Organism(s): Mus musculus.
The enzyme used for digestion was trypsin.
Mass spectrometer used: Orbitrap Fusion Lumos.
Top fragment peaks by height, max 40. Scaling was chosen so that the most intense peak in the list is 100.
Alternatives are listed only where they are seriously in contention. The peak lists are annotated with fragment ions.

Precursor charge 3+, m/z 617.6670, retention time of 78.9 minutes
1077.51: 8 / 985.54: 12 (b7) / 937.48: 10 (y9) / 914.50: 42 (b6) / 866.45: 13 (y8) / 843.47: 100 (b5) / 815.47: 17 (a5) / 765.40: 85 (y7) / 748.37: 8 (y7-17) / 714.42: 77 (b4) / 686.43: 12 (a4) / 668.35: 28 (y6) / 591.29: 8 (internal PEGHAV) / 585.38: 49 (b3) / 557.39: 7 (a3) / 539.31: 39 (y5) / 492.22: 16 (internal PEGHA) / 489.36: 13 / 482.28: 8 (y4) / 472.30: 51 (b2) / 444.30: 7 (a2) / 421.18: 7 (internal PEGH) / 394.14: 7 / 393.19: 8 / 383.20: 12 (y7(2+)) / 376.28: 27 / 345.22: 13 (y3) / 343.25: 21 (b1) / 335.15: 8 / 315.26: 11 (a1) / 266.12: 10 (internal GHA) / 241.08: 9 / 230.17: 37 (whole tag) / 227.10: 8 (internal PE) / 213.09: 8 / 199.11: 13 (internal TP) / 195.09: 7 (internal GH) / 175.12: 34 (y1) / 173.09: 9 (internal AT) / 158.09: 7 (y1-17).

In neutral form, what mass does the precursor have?
The neutral mass is 1849.979 Da, from (m/z − 1.00728) × 3.

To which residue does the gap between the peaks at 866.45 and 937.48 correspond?
The two peaks differ by 71.03; this matches alanine (A), residue mass 71.04.

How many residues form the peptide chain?
Its length is 15 residues.

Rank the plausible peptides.
[+229.1629]-LELEEAATPEGHAVR 99%

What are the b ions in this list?
b1, b2, b3, b4, b5, b6 and b7.

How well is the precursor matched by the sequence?
Referenced to the computed m/z of 617.6652, the error is +3.0 ppm.

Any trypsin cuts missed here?
No.